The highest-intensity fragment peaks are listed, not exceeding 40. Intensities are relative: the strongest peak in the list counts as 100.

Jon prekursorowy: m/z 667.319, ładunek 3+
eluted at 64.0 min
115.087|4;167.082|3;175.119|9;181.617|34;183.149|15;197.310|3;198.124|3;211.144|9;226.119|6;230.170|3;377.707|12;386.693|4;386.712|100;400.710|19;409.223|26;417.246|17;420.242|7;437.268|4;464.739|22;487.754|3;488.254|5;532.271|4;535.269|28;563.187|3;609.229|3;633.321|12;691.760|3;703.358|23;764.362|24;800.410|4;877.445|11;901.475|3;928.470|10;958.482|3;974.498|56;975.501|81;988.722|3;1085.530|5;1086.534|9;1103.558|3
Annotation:
974.498: y8
535.269: b2
764.362: y6
703.358: b4-H3PO4
417.246: y3
633.321: y5
877.445: y7
928.470: b6-H3PO4
175.119: y1
420.242: b1
1085.530: y9-NH3
532.271: y4
800.410: b5-H3PO4
487.754: y8++
Top candidate: (tmtpro)-DDVS(ph)PQPLMTDLER (confidence 0.99)
PTMs: a TMTpro tag on the N-terminus and phosphorylation on S4 | Formula: C75[13C]7H136N19[15N]2O32PS | Monoisotopic mass: 1998.9294 Da | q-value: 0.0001 | From protein: Vacuolar protein sorting 13D (Vps13d, B1ART2) | Protein's organism: Mus musculus | Observed mass: 1998.935 Da | Residues whose order the peaks leave open: V3-Q6, L12-E13

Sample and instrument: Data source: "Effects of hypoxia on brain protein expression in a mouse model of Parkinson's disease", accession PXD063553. Derived from Mus musculus. Sample details: strain: C57BL/6J; material: substantia nigra; extract: phosphopeptide enrichment (Fe-NTA); method: TMTpro multiplex, Orbitrap LC-MS/MS; mixed conditions: alpha-synuclein monomer or preformed fibril injection, normoxia (21% oxygen) or hypoxia (11% oxygen). Protein digestion was performed with trypsin. For these spectra the fragmentation method was HCD.